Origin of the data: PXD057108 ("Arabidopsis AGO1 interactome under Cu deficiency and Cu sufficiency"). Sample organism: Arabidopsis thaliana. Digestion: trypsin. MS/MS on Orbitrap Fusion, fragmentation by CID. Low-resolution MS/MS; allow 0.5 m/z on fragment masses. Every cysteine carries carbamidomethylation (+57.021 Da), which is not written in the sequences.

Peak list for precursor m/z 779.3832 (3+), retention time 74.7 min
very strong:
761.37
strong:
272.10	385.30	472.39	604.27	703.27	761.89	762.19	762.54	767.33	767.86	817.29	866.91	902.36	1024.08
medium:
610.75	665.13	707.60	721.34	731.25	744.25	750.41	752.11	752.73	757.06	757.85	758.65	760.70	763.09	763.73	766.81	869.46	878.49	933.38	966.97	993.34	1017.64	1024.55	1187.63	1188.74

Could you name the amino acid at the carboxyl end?
It is arginine (R).

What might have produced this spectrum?
[+42.0106]-METEAVVNTVAGVDCFVSLPR
Conf.: confident

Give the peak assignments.
272.10: y2; 385.30: y3; 472.39: y4; 878.49: y7; 993.34: y8; 610.75: y11^2+; 767.86: y14^2+; 817.29: y15^2+; 866.91: y16^2+; 902.36: y17^2+; 966.97: y18^2+; 604.27: b5; 703.27: b6; 1187.63: b11; 933.38: b17^2+; 1024.08: b19-H2O^2+; 1017.64: y19^2+ or b9; 1188.74: b11 13C